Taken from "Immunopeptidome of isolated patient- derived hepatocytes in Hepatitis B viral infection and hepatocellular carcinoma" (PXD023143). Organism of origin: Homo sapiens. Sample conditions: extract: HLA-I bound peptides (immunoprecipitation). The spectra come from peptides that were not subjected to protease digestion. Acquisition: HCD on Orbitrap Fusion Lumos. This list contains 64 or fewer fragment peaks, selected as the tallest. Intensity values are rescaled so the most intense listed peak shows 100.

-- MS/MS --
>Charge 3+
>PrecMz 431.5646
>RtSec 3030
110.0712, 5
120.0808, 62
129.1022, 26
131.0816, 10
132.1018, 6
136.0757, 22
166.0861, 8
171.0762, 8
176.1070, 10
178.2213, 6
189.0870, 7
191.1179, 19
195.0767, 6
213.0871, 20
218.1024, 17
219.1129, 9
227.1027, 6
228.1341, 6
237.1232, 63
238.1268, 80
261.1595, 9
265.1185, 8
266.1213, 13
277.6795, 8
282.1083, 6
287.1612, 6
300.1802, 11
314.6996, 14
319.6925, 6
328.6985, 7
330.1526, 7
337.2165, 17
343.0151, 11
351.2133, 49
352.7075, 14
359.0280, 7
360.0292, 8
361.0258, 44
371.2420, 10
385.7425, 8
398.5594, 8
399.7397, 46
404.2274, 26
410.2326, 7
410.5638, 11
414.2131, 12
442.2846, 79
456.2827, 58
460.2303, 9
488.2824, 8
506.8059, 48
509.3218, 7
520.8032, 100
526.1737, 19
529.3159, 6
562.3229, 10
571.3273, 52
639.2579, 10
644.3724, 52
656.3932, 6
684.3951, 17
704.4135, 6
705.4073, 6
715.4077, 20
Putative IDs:
1) RRIQFPIEM(+15.99)S (confidence 99%)
PTMs: oxidation on M9; Elemental formula: C56H93N17O16S; Bonds covered: 5 of 9; Measured neutral mass: 1291.672 Da; Order not fixed by the main ion series: R1-Q4, M9-S10
Ions assigned:
120.0808 → imm(F)
189.0870 → y2-CH4SO
277.6795 → b4++
351.2133 → b5++
399.7397 → b6++
410.2326 → parent-CH4SO+++
456.2827 → b7++
520.8032 → b8++
684.3951 → b5-NH3